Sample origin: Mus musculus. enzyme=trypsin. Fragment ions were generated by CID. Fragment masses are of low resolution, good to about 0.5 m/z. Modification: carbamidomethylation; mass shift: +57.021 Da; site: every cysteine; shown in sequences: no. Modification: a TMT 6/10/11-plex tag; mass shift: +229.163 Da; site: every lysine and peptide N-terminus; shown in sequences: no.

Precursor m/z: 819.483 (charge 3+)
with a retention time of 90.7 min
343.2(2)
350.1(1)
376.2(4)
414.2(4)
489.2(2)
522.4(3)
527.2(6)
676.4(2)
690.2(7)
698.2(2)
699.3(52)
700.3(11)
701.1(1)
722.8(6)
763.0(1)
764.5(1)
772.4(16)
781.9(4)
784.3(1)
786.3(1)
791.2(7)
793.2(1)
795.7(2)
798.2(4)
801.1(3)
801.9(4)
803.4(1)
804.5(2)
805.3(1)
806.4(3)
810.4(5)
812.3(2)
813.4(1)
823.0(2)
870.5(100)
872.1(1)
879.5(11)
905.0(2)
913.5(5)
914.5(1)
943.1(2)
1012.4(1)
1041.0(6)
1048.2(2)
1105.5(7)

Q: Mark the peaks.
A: 376.2 [y(1)], 699.3 [y(4)], 812.3 [y(5)], 913.5 [y(6)], 943.1 [y(16)^2], 1105.5 [b(10)], 722.8 [b(13)^2], 772.4 [b(14)^2], 879.5 [b(16)^2], 1041.0 [b(19)^2], 870.5 [b(16)-18^2], 700.3 [y(4) 13C], 914.5 [y(6) 13C]

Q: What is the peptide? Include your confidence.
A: ASLASSGSSQPELVTIPLIK
Estimated probability: 99%

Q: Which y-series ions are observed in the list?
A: y1, y4, y5, y6 and y16.

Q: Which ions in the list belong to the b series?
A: b10, b13, b14, b16 and b19.

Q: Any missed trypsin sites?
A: Missed sites: 0.

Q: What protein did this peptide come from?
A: Membrane-associated guanylate kinase, WW and PDZ domain-containing protein 3 (Magi3, Q9EQJ9), residues 567 to 586.